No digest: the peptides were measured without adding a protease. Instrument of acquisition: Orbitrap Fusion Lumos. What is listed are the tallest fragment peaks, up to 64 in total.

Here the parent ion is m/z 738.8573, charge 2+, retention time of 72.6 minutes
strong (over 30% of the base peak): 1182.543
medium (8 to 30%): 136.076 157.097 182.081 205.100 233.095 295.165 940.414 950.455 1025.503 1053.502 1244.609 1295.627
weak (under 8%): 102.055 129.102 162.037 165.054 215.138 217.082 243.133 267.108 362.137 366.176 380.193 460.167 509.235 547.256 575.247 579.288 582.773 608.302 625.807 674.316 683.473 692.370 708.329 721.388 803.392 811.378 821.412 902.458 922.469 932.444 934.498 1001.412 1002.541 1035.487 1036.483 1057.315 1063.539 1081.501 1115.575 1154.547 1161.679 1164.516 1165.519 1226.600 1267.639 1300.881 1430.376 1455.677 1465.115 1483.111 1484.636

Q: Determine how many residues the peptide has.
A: Residue count: 12.

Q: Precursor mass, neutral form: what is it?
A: Using (m/z − 1.00728) × 2, the mass is 1475.700 Da.

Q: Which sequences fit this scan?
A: TMENVVHELELY, 99%

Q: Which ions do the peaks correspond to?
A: 102.055 is imm(E), 136.076 is imm(Y), 182.081 is y1, 205.100 is a2, 215.138 is int. EL-CO, 233.095 is b2, 243.133 is int. EL, 267.108 is int. HE, 295.165 is y2, 362.137 is b3, 366.176 is int. VHE, 380.193 is int. HEL, 509.235 is int. HELE, 547.256 is a5, 575.247 is b5, 582.773 is b10-H2O^2, 674.316 is b6, 803.392 is y6, 811.378 is b7, 902.458 is y7, 940.414 is b8, 1025.503 is a9, 1035.487 is b9-H2O, 1036.483 is b9-NH3, 1053.502 is b9, 1115.575 is y9, 1154.547 is a10, 1165.519 is b10-NH3, 1182.543 is b10, 1226.600 is y10-H2O, 1244.609 is y10, 1267.639 is a11, 1295.627 is b11

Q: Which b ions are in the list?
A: b2, b3, b5, b6, b7, b8, b9, b10 and b11.